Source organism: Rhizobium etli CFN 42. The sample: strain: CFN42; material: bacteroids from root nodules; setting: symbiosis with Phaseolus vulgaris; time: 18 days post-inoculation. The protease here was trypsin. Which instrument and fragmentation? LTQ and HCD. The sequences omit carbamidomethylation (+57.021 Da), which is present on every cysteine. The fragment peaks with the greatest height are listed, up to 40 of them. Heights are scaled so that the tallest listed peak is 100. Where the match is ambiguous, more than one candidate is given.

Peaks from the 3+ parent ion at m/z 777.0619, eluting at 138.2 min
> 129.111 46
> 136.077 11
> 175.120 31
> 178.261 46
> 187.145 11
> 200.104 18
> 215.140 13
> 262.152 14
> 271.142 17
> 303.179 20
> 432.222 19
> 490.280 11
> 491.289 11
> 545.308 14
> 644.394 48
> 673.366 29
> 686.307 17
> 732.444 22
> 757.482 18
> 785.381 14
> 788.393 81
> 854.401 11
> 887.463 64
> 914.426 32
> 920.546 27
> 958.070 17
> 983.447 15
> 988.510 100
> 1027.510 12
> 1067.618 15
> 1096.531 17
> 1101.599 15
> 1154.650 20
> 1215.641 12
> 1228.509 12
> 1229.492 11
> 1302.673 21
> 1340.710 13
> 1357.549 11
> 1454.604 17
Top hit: AAGAATGGEVEISNLTVDQLEQR (firm, 99%)
Modified residues: none
Error: +3.5 ppm
Share of listed intensity explained: 58%
Bond coverage: 16 of 22
Protein: Hypothetical conserved protein (RHE_PE00362, Q2K101)
Position in protein: 176-198
Organism: Rhizobium etli
Measured neutral mass: 2328.164 Da
Residues the ladder does not order: A1-G3, A5-E9
Annotated peaks: {"y1": 175.120, "y2": 303.179, "y3": 432.222, "y4": 545.308, "y5": 673.366, "y6": 788.393, "y7": 887.463, "y8": 988.510, "y9": 1101.599, "y10": 1215.641, "y11": 1302.673, "b3": 200.104, "b4": 271.142, "b9": 686.307, "b10": 785.381, "b11": 914.426, "b12": 1027.510, "b13-H2O": 1096.531, "LT-CO internal": 187.145, "LT internal": 215.140}